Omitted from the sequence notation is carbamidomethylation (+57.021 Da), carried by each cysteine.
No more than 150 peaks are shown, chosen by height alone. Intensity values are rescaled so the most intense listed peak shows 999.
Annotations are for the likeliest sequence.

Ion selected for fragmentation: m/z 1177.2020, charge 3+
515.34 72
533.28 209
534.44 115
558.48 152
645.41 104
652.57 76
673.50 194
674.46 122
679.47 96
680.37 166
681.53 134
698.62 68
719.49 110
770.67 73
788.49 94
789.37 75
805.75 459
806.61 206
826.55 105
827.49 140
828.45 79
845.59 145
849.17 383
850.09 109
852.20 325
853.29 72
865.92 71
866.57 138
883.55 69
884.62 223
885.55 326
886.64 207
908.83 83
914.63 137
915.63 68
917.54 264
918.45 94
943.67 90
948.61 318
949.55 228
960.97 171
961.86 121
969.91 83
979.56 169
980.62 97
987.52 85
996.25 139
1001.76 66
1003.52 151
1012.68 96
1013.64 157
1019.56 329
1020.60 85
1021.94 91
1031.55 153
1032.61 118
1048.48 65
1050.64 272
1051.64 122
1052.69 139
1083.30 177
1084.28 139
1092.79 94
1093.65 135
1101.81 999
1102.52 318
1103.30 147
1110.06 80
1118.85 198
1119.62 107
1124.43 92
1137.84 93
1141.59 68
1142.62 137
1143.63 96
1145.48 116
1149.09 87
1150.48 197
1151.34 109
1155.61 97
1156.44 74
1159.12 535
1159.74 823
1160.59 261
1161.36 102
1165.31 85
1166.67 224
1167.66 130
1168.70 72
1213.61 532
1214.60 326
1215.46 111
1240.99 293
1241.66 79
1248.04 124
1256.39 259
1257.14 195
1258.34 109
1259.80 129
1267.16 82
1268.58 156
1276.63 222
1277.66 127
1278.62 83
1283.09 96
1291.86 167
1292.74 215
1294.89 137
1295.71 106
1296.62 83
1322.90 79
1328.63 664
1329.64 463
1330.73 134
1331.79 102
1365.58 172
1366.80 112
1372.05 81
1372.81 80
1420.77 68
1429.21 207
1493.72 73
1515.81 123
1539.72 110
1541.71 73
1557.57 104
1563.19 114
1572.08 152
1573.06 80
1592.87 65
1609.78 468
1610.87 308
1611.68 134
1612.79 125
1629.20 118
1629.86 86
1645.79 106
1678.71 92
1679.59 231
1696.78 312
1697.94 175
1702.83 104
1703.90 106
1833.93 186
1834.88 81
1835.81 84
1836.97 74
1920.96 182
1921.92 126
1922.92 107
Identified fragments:
| m/z | ion |
|---|---|
| 558.48 | y5 |
| 673.50 | y6 |
| 788.49 | y7 |
| 805.75 | y14(2+) |
| 849.17 | y15(2+) |
| 852.20 | b15(2+) |
| 866.57 | b8 |
| 914.63 | y16(2+) |
| 917.54 | b16(2+) |
| 948.61 | y8 |
| 949.55 | y8 M+1 |
| 960.97 | b17(2+) |
| 979.56 | b9 |
| 980.62 | b9 M+1 |
| 996.25 | y17(2+) |
| 1019.56 | y9 |
| 1020.60 | y9 M+1 |
| 1050.64 | b10 |
| 1051.64 | b10 M+1 |
| 1083.30 | b19(2+) |
| 1101.81 | y19(2+) |
| 1118.85 | b20(2+) |
| 1159.12 | y20(2+) |
| 1166.67 | y10 |
| 1167.66 | y10 M+1 |
| 1213.61 | b11 |
| 1214.60 | b11 M+1 |
| 1256.39 | b22(2+) |
| 1291.86 | b23(2+) |
| 1328.63 | b12 |
| 1329.64 | b12 M+1 |
| 1365.58 | y12 |
| 1429.21 | b25(2+) |
| 1539.72 | b14 |
| 1572.08 | b28(2+) |
| 1592.87 | y14-17 |
| 1609.78 | y14 |
| 1610.87 | y14 M+1 |
| 1629.86 | y28(2+) |
| 1696.78 | y15 |
| 1697.94 | y15 M+1 |
| 1702.83 | b15 |
| 1703.90 | b15 M+1 |
| 1833.93 | b16 |
| 1834.88 | b16 M+1 |
| 1920.96 | b17 |
| 1921.92 | b17 M+1 |
Candidate: SIAEQAHELAYDPNYMSPFAQFACDN(deam)GLNVR
Probability correct: 0.90
Alternative assignments: SIAEQAHELAYDPNYMSPFAQFACDNGLN(deam)VR [0.05]
The fragments leave the site open.
Formula: C154H225N41O51S2 | Precursor mass error: +3.6 ppm | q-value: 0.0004 | Observed mass: 3528.584 Da

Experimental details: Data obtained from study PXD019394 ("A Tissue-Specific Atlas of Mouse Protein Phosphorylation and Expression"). Origin (species): Mus musculus. The protein sample was treated with trypsin for digestion. Instrument and fragmentation method: LTQ Orbitrap, CID. MS2 resolution: low (0.5 m/z tolerance).